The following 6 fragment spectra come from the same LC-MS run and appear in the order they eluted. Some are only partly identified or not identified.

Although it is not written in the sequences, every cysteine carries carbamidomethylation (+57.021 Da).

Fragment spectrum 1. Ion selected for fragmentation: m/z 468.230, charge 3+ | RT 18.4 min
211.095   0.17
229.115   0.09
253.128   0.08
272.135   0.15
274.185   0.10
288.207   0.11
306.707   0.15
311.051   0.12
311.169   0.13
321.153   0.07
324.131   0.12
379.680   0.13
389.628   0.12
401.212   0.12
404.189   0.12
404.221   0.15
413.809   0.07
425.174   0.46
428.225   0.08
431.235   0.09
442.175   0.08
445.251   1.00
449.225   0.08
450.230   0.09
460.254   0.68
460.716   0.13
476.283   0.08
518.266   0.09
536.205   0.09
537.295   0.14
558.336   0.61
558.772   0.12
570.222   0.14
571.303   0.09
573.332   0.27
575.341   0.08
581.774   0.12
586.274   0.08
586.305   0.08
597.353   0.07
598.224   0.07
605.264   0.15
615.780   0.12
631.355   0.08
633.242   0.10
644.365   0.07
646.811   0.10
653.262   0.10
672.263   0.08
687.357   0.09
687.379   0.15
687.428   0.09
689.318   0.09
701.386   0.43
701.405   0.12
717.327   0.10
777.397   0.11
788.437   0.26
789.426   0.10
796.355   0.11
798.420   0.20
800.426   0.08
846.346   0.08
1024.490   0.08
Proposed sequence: GHETYQEINGVR (0.99)
Species: Flavobacterium johnsoniae; Precursor neutral mass: 1401.668 Da
Ions assigned:
211.095   0.17 <n/a>
229.115   0.09 <n/a>
253.128   0.08 <n/a>
272.135   0.15 <n/a>
274.185   0.10 <y2>
288.207   0.11 <n/a>
306.707   0.15 <n/a>
311.051   0.12 <n/a>
311.169   0.13 <n/a>
321.153   0.07 <n/a>
324.131   0.12 <b3>
379.680   0.13 <n/a>
389.628   0.12 <n/a>
401.212   0.12 <n/a>
404.189   0.12 <n/a>
404.221   0.15 <n/a>
413.809   0.07 <n/a>
425.174   0.46 <b4>
428.225   0.08 <y4-NH3>
431.235   0.09 <n/a>
442.175   0.08 <n/a>
445.251   1.00 <y4>
449.225   0.08 <n/a>
450.230   0.09 <n/a>
460.254   0.68 <n/a>
460.716   0.13 <n/a>
476.283   0.08 <n/a>
518.266   0.09 <n/a>
536.205   0.09 <n/a>
537.295   0.14 <n/a>
558.336   0.61 <y5>
558.772   0.12 <n/a>
570.222   0.14 <n/a>
571.303   0.09 <n/a>
573.332   0.27 <n/a>
575.341   0.08 <n/a>
581.774   0.12 <n/a>
586.274   0.08 <n/a>
586.305   0.08 <n/a>
597.353   0.07 <n/a>
598.224   0.07 <n/a>
605.264   0.15 <n/a>
615.780   0.12 <n/a>
631.355   0.08 <n/a>
633.242   0.10 <n/a>
644.365   0.07 <n/a>
646.811   0.10 <n/a>
653.262   0.10 <n/a>
672.263   0.08 <n/a>
687.357   0.09 <n/a>
687.379   0.15 <y6>
687.428   0.09 <n/a>
689.318   0.09 <n/a>
701.386   0.43 <n/a>
701.405   0.12 <n/a>
717.327   0.10 <n/a>
777.397   0.11 <n/a>
788.437   0.26 <n/a>
789.426   0.10 <n/a>
796.355   0.11 <n/a>
798.420   0.20 <n/a>
800.426   0.08 <n/a>
846.346   0.08 <n/a>
1024.490   0.08 <n/a>

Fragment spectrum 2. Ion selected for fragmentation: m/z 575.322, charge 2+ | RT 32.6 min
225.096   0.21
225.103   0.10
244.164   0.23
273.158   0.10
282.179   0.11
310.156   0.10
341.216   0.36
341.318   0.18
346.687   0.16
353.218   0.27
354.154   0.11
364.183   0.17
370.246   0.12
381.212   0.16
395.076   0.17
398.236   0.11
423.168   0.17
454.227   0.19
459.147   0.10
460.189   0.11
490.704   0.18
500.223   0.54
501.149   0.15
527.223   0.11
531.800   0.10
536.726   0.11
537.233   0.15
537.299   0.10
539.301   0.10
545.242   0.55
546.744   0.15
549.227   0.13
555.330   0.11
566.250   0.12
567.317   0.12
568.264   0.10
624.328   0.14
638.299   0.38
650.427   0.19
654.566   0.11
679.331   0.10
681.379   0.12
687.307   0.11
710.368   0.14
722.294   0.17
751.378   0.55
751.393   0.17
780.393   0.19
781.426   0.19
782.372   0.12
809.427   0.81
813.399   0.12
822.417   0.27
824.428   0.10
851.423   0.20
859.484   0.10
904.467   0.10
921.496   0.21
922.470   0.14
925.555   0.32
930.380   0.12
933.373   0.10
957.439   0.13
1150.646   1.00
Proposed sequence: SHFQPIVPPK (0.99)
Species: Flavobacterium johnsoniae; Precursor neutral mass: 1148.629 Da
Ions assigned:
225.096   0.21 <b2>
225.103   0.10 <n/a>
244.164   0.23 <y2>
273.158   0.10 <n/a>
282.179   0.11 <n/a>
310.156   0.10 <n/a>
341.216   0.36 <y3>
341.318   0.18 <n/a>
346.687   0.16 <n/a>
353.218   0.27 <n/a>
354.154   0.11 <b3-H2O>
364.183   0.17 <n/a>
370.246   0.12 <n/a>
381.212   0.16 <n/a>
395.076   0.17 <n/a>
398.236   0.11 <n/a>
423.168   0.17 <n/a>
454.227   0.19 <n/a>
459.147   0.10 <n/a>
460.189   0.11 <n/a>
490.704   0.18 <n/a>
500.223   0.54 <b4>
501.149   0.15 <n/a>
527.223   0.11 <n/a>
531.800   0.10 <y9++>
536.726   0.11 <n/a>
537.233   0.15 <n/a>
537.299   0.10 <n/a>
539.301   0.10 <n/a>
545.242   0.55 <n/a>
546.744   0.15 <n/a>
549.227   0.13 <n/a>
555.330   0.11 <n/a>
566.250   0.12 <n/a>
567.317   0.12 <n/a>
568.264   0.10 <n/a>
624.328   0.14 <n/a>
638.299   0.38 <n/a>
650.427   0.19 <y6>
654.566   0.11 <n/a>
679.331   0.10 <n/a>
681.379   0.12 <n/a>
687.307   0.11 <n/a>
710.368   0.14 <b6>
722.294   0.17 <n/a>
751.378   0.55 <n/a>
751.393   0.17 <n/a>
780.393   0.19 <n/a>
781.426   0.19 <n/a>
782.372   0.12 <n/a>
809.427   0.81 <b7>
813.399   0.12 <n/a>
822.417   0.27 <n/a>
824.428   0.10 <n/a>
851.423   0.20 <n/a>
859.484   0.10 <n/a>
904.467   0.10 <n/a>
921.496   0.21 <n/a>
922.470   0.14 <n/a>
925.555   0.32 <y8>
930.380   0.12 <n/a>
933.373   0.10 <n/a>
957.439   0.13 <n/a>
1150.646   1.00 <n/a>

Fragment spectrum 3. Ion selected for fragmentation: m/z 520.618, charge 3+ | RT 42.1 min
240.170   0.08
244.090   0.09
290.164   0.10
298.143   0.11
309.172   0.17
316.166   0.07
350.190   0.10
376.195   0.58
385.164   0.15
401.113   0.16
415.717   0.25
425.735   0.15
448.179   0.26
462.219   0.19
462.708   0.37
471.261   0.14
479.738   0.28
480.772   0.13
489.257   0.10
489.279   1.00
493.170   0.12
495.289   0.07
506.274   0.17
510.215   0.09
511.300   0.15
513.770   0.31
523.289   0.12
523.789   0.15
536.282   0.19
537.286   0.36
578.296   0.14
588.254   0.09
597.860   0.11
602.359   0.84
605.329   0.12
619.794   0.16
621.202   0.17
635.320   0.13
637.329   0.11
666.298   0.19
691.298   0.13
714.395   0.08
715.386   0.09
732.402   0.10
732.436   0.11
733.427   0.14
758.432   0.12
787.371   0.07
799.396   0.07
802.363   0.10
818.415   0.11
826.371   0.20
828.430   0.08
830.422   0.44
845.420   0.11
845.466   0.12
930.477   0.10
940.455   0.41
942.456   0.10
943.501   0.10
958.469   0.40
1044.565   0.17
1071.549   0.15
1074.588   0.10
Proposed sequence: KRPEGFDQLISGGR (0.90)
Precursor neutral mass: 1558.832 Da
Ions assigned:
240.170   0.08 <n/a>
244.090   0.09 <n/a>
290.164   0.10 <n/a>
298.143   0.11 <n/a>
309.172   0.17 <n/a>
316.166   0.07 <n/a>
350.190   0.10 <n/a>
376.195   0.58 <y4>
385.164   0.15 <n/a>
401.113   0.16 <n/a>
415.717   0.25 <b7++>
425.735   0.15 <n/a>
448.179   0.26 <int. GFDQ>
462.219   0.19 <n/a>
462.708   0.37 <n/a>
471.261   0.14 <y5-H2O>
479.738   0.28 <b8++>
480.772   0.13 <n/a>
489.257   0.10 <n/a>
489.279   1.00 <y5>
493.170   0.12 <n/a>
495.289   0.07 <n/a>
506.274   0.17 <n/a>
510.215   0.09 <n/a>
511.300   0.15 <b4>
513.770   0.31 <n/a>
523.289   0.12 <n/a>
523.789   0.15 <n/a>
536.282   0.19 <b9++>
537.286   0.36 <n/a>
578.296   0.14 <n/a>
588.254   0.09 <n/a>
597.860   0.11 <n/a>
602.359   0.84 <y6>
605.329   0.12 <n/a>
619.794   0.16 <n/a>
621.202   0.17 <n/a>
635.320   0.13 <n/a>
637.329   0.11 <n/a>
666.298   0.19 <n/a>
691.298   0.13 <n/a>
714.395   0.08 <n/a>
715.386   0.09 <b6>
732.402   0.10 <n/a>
732.436   0.11 <n/a>
733.427   0.14 <n/a>
758.432   0.12 <n/a>
787.371   0.07 <n/a>
799.396   0.07 <n/a>
802.363   0.10 <n/a>
818.415   0.11 <n/a>
826.371   0.20 <n/a>
828.430   0.08 <y8-NH3>
830.422   0.44 <b7>
845.420   0.11 <n/a>
845.466   0.12 <n/a>
930.477   0.10 <a8>
940.455   0.41 <b8-H2O>
942.456   0.10 <n/a>
943.501   0.10 <n/a>
958.469   0.40 <b8>
1044.565   0.17 <n/a>
1071.549   0.15 <b9>
1074.588   0.10 <n/a>

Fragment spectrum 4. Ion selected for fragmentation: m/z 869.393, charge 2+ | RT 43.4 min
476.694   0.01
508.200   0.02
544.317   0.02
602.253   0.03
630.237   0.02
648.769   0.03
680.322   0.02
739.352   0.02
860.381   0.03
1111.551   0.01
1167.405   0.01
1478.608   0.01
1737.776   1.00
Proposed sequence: YTDSYNETGYHFIK (0.60)
Precursor neutral mass: 1736.771 Da
Ions assigned:
476.694   0.01 <n/a>
508.200   0.02 <n/a>
544.317   0.02 <y4>
602.253   0.03 <n/a>
630.237   0.02 <b5>
648.769   0.03 <n/a>
680.322   0.02 <n/a>
739.352   0.02 <n/a>
860.381   0.03 <parent-H2O++>
1111.551   0.01 <n/a>
1167.405   0.01 <n/a>
1478.608   0.01 <b12>
1737.776   1.00 <parent>

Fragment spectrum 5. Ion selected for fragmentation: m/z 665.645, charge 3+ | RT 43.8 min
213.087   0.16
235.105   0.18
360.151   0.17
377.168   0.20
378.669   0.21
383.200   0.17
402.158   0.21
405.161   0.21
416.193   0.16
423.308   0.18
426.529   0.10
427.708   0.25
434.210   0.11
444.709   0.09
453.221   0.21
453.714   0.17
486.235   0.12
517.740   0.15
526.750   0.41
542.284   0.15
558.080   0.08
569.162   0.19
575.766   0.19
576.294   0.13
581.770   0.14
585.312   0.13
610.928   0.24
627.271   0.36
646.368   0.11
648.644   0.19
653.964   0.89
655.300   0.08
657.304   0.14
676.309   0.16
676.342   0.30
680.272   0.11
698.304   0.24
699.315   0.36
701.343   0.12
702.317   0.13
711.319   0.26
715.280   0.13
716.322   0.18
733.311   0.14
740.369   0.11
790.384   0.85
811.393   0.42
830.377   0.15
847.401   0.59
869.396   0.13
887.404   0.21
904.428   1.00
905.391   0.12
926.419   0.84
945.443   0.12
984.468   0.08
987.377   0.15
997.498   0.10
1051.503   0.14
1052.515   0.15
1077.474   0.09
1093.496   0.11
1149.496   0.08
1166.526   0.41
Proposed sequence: ETGNKDAIDFGGNTNWQK (0.90)
Precursor neutral mass: 1993.913 Da
Ions assigned:
213.087   0.16 <b2-H2O>
235.105   0.18 <n/a>
360.151   0.17 <n/a>
377.168   0.20 <n/a>
378.669   0.21 <n/a>
383.200   0.17 <n/a>
402.158   0.21 <b4>
405.161   0.21 <n/a>
416.193   0.16 <n/a>
423.308   0.18 <n/a>
426.529   0.10 <n/a>
427.708   0.25 <n/a>
434.210   0.11 <n/a>
444.709   0.09 <n/a>
453.221   0.21 <n/a>
453.714   0.17 <n/a>
486.235   0.12 <n/a>
517.740   0.15 <y9-NH3++>
526.750   0.41 <n/a>
542.284   0.15 <n/a>
558.080   0.08 <n/a>
569.162   0.19 <n/a>
575.766   0.19 <n/a>
576.294   0.13 <n/a>
581.770   0.14 <n/a>
585.312   0.13 <n/a>
610.928   0.24 <n/a>
627.271   0.36 <b6-H2O>
646.368   0.11 <n/a>
648.644   0.19 <n/a>
653.964   0.89 <n/a>
655.300   0.08 <n/a>
657.304   0.14 <n/a>
676.309   0.16 <n/a>
676.342   0.30 <y5>
680.272   0.11 <n/a>
698.304   0.24 <b7-H2O>
699.315   0.36 <n/a>
701.343   0.12 <n/a>
702.317   0.13 <n/a>
711.319   0.26 <n/a>
715.280   0.13 <n/a>
716.322   0.18 <b7>
733.311   0.14 <n/a>
740.369   0.11 <n/a>
790.384   0.85 <y6>
811.393   0.42 <b8-H2O>
830.377   0.15 <y7-NH3>
847.401   0.59 <y7>
869.396   0.13 <n/a>
887.404   0.21 <y8-NH3>
904.428   1.00 <y8>
905.391   0.12 <n/a>
926.419   0.84 <b9-H2O>
945.443   0.12 <n/a>
984.468   0.08 <n/a>
987.377   0.15 <n/a>
997.498   0.10 <n/a>
1051.503   0.14 <y9>
1052.515   0.15 <y9 M+1>
1077.474   0.09 <n/a>
1093.496   0.11 <n/a>
1149.496   0.08 <y10-NH3>
1166.526   0.41 <y10>

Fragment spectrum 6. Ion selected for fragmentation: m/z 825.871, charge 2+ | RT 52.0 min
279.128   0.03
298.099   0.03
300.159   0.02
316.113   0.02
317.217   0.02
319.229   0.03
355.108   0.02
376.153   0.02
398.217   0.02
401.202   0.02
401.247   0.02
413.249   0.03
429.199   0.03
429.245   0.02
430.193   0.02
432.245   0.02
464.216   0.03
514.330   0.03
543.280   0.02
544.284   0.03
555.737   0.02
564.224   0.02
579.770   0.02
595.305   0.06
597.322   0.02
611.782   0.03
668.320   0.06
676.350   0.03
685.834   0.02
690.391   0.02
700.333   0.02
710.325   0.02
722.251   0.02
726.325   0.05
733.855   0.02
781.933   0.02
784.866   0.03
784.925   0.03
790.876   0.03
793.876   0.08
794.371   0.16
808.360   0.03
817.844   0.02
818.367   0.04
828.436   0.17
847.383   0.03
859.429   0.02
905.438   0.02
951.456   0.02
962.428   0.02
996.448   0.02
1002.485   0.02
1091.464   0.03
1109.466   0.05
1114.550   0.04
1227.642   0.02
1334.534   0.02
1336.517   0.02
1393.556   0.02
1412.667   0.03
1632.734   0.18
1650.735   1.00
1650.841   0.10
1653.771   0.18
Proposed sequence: EADLLM(ox)DHDYDGIK (0.90)
Precursor neutral mass: 1649.727 Da
Ions assigned:
279.128   0.03 <n/a>
298.099   0.03 <b3-H2O>
300.159   0.02 <n/a>
316.113   0.02 <b3>
317.217   0.02 <y3>
319.229   0.03 <n/a>
355.108   0.02 <n/a>
376.153   0.02 <n/a>
398.217   0.02 <n/a>
401.202   0.02 <a4>
401.247   0.02 <n/a>
413.249   0.03 <n/a>
429.199   0.03 <b4>
429.245   0.02 <n/a>
430.193   0.02 <n/a>
432.245   0.02 <y4>
464.216   0.03 <n/a>
514.330   0.03 <n/a>
543.280   0.02 <n/a>
544.284   0.03 <n/a>
555.737   0.02 <n/a>
564.224   0.02 <n/a>
579.770   0.02 <n/a>
595.305   0.06 <y5>
597.322   0.02 <n/a>
611.782   0.03 <y10++>
668.320   0.06 <y11++>
676.350   0.03 <n/a>
685.834   0.02 <n/a>
690.391   0.02 <n/a>
700.333   0.02 <n/a>
710.325   0.02 <y6>
722.251   0.02 <n/a>
726.325   0.05 <n/a>
733.855   0.02 <n/a>
781.933   0.02 <n/a>
784.866   0.03 <n/a>
784.925   0.03 <n/a>
790.876   0.03 <n/a>
793.876   0.08 <parent-CH4SO++>
794.371   0.16 <n/a>
808.360   0.03 <n/a>
817.844   0.02 <n/a>
818.367   0.04 <n/a>
828.436   0.17 <n/a>
847.383   0.03 <y7>
859.429   0.02 <n/a>
905.438   0.02 <n/a>
951.456   0.02 <n/a>
962.428   0.02 <y8>
996.448   0.02 <n/a>
1002.485   0.02 <n/a>
1091.464   0.03 <y9-H2O>
1109.466   0.05 <y9>
1114.550   0.04 <n/a>
1227.642   0.02 <n/a>
1334.534   0.02 <b11>
1336.517   0.02 <n/a>
1393.556   0.02 <n/a>
1412.667   0.03 <n/a>
1632.734   0.18 <n/a>
1650.735   1.00 <parent>
1650.841   0.10 <n/a>
1653.771   0.18 <n/a>

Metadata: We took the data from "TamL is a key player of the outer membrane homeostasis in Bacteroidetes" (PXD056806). This sample is of Flavobacterium johnsoniae origin. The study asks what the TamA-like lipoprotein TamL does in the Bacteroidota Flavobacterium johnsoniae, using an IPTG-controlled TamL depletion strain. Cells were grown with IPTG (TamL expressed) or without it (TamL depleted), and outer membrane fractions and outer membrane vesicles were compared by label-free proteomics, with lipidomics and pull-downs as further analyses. Conditions of this sample: medium: CYE medium. Protease: trypsin. The mass spectrometer used for acquisition was timsTOF Pro.